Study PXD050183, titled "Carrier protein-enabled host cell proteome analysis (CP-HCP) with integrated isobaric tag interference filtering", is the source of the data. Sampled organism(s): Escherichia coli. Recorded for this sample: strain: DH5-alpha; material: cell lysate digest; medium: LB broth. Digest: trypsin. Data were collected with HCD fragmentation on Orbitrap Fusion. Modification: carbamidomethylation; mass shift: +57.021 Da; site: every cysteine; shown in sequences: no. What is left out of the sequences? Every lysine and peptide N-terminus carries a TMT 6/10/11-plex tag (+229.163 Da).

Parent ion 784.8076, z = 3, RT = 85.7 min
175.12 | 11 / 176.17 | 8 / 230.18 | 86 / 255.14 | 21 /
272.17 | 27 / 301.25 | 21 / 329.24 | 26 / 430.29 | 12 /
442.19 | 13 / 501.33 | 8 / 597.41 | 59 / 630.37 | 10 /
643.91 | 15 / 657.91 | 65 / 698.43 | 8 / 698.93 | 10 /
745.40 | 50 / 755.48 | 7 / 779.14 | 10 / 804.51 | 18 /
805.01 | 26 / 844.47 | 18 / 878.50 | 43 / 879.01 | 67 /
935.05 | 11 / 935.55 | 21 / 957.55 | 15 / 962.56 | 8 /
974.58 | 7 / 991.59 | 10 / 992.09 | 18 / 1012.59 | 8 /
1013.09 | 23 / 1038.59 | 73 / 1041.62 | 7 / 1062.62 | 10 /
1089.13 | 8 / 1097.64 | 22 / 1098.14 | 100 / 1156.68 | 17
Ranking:
* VTAEDVLKPGTADILVPR (99%)
Modified residues: only the fixed ones; Monoisotopic mass: 2351.3830 Da; Error: +7.6 ppm; Explained intensity: 68%; Protein: DNA-directed RNA polymerase subunit beta' (rpoC, P0A8T8); Position in protein: 843-860; Protein's organism: Escherichia coli; Residues whose order the peaks leave open: P9-D13
Assigned peaks: {"175.12": "y(1)", "255.14": "y(2)-NH3", "272.17": "y(2)", "301.25": "a(1)", "329.24": "b(1)", "430.29": "b(2)", "442.19": "internal PGTAD", "501.33": "b(3)", "597.41": "y(5)", "630.37": "b(4)", "657.91": "b(8) 2+", "698.43": "y(11) 2+", "698.93": "y(11) 2+ isotope", "745.40": "b(5)", "779.14": "prec-NH3 3+", "804.51": "y(13) 2+", "805.01": "y(13) 2+ isotope", "844.47": "b(6)", "878.50": "b(13) 2+", "879.01": "b(13) 2+ isotope", "935.05": "b(14) 2+", "935.55": "b(14) 2+ isotope", "957.55": "b(7)", "991.59": "b(15) 2+", "992.09": "b(15) 2+ isotope", "1012.59": "y(17) 2+", "1038.59": "y(10)"}